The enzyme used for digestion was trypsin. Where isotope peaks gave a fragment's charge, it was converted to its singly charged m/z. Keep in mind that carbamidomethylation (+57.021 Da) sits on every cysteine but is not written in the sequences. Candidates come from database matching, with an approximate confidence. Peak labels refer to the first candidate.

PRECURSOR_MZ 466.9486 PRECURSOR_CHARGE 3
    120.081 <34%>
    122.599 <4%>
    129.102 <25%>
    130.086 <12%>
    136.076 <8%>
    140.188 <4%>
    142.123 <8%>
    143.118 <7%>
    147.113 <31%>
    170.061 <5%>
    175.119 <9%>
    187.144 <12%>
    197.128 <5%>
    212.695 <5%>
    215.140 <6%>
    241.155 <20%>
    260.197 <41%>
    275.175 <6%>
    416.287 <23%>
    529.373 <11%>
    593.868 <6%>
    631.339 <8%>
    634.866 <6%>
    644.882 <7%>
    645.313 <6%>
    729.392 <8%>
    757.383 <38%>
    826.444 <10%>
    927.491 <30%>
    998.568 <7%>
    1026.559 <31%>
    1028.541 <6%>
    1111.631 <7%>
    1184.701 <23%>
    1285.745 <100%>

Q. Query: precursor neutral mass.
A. The calculation (m/z − 1.00728) × 3 returns 1397.824 Da.

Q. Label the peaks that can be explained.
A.
mz,ion
147.113,y1+ +K
260.197,y2+ +L
416.287,y4+ +GV
529.373,y5+ +L
1184.701,y10+
1285.745,y11+ +T
215.140,b2+ +LT
757.383,b6+
129.102,y1-H2O+
130.086,y1-NH3+
634.866,y11-NH3++
197.128,b2-H2O+
187.144,a2+
729.392,a6+

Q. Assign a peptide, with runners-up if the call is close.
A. LTQREEILGVLK (firm, 99%)

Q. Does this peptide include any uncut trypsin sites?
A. 1 in total, after R4.

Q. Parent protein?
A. Dedicator of cytokinesis protein 1 isoform X1 (LOC118270288, A0A9R0DUZ3, Spodoptera frugiperda), residues 609 to 620; the same sequence is also encoded elsewhere (other genes: 3).

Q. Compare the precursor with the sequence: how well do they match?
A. The expected m/z is 466.9487, making the error -0.2 ppm.

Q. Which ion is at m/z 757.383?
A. m/z 757.383 is identified as b6+, representing the first 6 residues (LTQREE), charge 1+.